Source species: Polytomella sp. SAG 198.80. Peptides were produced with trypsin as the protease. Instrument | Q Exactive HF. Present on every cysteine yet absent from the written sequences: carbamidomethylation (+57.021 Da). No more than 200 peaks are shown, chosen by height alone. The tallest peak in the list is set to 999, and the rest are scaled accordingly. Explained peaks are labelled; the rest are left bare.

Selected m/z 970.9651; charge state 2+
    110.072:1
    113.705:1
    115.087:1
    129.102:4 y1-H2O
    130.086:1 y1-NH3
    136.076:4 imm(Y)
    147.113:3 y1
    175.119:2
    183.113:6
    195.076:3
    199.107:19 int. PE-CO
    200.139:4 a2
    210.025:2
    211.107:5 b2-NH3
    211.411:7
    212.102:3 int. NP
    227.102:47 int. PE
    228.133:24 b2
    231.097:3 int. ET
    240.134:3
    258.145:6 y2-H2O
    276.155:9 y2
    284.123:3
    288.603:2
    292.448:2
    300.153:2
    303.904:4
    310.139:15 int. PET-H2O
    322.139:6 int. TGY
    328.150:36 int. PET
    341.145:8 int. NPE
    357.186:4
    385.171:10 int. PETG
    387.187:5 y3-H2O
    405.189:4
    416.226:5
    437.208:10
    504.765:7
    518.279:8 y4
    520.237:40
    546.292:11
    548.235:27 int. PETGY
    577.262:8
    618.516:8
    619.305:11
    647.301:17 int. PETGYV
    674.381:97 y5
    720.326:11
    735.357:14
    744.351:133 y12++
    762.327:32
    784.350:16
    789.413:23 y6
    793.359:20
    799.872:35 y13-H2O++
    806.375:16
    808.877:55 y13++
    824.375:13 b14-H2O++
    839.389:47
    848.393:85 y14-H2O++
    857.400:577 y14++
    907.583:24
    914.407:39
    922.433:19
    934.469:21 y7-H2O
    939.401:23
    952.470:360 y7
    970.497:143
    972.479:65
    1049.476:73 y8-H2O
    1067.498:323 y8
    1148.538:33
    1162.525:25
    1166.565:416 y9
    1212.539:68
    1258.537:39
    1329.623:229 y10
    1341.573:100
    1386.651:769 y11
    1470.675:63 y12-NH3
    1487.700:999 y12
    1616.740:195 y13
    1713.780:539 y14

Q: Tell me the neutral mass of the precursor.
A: Applying (m/z − 1.00728) × 2 yields 1939.916 Da.

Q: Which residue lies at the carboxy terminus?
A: K, lysine.

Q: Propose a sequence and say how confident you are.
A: LNPETGYVDYDRLEEK, 99%

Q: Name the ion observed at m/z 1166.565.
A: It is y9 at m/z 1166.565: the last 9 residues (VDYDRLEEK), charge 1+.